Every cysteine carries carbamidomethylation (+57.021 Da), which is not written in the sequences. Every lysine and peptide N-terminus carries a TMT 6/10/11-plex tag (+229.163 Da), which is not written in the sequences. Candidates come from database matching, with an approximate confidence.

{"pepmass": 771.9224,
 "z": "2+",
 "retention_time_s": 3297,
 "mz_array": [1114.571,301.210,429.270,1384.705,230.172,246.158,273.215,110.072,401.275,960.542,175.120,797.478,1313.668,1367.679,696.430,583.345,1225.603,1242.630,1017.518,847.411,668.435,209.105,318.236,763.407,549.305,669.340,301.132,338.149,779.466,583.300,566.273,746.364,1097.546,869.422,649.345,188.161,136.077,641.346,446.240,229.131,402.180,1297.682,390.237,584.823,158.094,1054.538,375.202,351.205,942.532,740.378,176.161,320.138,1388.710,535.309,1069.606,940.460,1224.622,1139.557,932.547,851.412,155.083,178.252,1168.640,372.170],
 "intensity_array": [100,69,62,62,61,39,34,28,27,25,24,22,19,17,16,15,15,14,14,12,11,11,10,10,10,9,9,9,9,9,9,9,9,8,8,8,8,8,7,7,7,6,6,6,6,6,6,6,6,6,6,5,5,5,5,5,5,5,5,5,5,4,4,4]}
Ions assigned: y1 175.120; y2 246.158; y3 375.202; y4 446.240; y5 583.300; y6 746.364; y7 847.411; y9 1017.518; y10 1114.571; y11 1242.630; b1 301.210; b2 429.270; b4 583.345; b5 696.430; b6 797.478; b7 960.542; b8²⁺ 549.305; b9 1168.640; b9²⁺ 584.823; b10 1297.682; b10²⁺ 649.345; y1-NH3 158.094; y2-NH3 229.131; y5-NH3 566.273; y10-NH3 1097.546; y11-H2O 1224.622; y11-NH3 1225.603; b6-H2O 779.466; b7-H2O 942.532; a1 273.215; a2 401.275; a5 668.435; a7 932.547; p-NH3²⁺ 763.407; int. PG 155.083; int. HA 209.105; int. YH 301.132; int. HAE-H2O 320.138; int. HAE 338.149; int. YHA 372.170; int. TYH 402.180; int. PGITYH 669.340; H immonium 110.072; Y immonium 136.077; tag ion 230.172
Best candidate: AQPGITYHAEAR
Chance of being right: 0.99
Modifications: only the fixed ones
Intensity explained: 80%
Bonds covered: 11 of 11
Protein: 60 kDa chaperonin (Dhaf_0716, B8FVZ4)

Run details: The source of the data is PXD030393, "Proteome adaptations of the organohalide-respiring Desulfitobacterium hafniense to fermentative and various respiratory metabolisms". In terms of species, the sample is from Desulfitobacterium hafniense DCB-2. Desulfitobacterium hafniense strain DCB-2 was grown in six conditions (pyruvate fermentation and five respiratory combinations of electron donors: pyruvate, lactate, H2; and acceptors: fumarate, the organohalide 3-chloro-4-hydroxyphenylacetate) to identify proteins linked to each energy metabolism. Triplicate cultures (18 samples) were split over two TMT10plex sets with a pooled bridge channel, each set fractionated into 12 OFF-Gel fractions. Sample details: strain: DCB-2; material: cells; extract: OFF-Gel peptide fraction; fraction: 10. Digest: trypsin. Precursors were fragmented using HCD; instrument: Orbitrap Fusion Lumos.